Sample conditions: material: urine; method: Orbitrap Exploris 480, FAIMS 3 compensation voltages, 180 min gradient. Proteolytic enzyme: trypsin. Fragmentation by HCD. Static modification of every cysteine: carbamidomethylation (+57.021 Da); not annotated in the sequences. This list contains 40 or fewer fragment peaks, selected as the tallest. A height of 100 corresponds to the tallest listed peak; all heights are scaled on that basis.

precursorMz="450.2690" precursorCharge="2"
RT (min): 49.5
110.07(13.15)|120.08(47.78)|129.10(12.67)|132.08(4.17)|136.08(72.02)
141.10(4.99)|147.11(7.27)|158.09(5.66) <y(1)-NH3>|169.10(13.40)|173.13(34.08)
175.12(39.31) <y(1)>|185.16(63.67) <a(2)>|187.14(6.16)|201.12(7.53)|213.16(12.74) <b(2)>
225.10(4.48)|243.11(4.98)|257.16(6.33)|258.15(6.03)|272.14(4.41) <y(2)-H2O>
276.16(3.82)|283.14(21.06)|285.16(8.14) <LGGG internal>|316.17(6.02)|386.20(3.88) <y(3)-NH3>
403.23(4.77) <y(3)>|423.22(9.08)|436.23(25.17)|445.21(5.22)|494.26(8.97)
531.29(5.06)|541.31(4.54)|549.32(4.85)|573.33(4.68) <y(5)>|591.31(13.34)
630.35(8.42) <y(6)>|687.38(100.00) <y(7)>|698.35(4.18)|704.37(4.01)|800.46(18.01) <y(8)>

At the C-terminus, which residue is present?
R, arginine.

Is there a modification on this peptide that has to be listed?
No modifications to list.

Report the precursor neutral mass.
898.523 Da, which is the difference m/z − 1.00728 multiplied by 2.

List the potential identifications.
VLGGGILDR
Confidence: 99%

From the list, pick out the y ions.
y1, y3, y5, y6, y7 and y8.

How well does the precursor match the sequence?
-0.2 ppm, based on a calculated m/z of 450.2691.